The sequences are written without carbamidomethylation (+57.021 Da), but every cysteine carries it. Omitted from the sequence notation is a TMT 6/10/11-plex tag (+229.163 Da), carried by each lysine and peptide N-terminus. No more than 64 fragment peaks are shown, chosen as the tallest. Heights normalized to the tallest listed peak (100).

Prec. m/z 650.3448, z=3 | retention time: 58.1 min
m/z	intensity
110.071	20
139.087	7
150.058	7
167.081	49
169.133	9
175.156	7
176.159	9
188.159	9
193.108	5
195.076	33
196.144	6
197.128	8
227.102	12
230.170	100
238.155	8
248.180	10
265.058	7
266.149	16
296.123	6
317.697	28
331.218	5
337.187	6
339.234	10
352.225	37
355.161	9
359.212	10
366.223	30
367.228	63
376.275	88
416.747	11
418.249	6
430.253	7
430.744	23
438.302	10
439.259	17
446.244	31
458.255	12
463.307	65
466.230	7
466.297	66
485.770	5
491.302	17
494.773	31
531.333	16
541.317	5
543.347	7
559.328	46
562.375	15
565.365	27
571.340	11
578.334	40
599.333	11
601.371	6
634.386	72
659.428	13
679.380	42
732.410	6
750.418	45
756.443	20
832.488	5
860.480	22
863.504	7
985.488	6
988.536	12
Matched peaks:
m/z 376.275: y1 +K
m/z 491.302: y2 +D
m/z 578.334: y3 +S
m/z 679.380: y4 +T
m/z 750.418: y5 +A
m/z 863.504: y6 +I
m/z 367.228: b1 +H
m/z 466.297: b2 +V
m/z 565.365: b3 +V
m/z 732.410: y5-H2O
m/z 634.386: b4-H3PO4
m/z 317.697: b4-H3PO4^2
m/z 366.223: b5-H3PO4^2
m/z 860.480: b6-H3PO4
m/z 430.744: b6-H3PO4^2
m/z 988.536: b7-H3PO4
m/z 494.773: b7-H3PO4^2
m/z 339.234: a1
m/z 438.302: a2
m/z 227.102: int(PE)
m/z 265.058: int(S[Phospho]P)
m/z 355.161: int(PEQ)
m/z 110.071: imm H
m/z 230.170: cleaved tag
First choice: HVVS[Phospho]PEQIATSDK
Confidence: firm
Mass error: +2.7 ppm | Backbone bonds with an ion: 9 of 12 | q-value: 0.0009

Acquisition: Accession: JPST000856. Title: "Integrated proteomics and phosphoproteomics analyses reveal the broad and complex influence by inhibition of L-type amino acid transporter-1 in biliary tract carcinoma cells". Taxon: Homo sapiens. Sample conditions: strain: KKU-213; material: biliary tract cancer cells; extract: IMAC phosphopeptide enrichment. Protease: trypsin. The instrument was Q Exactive.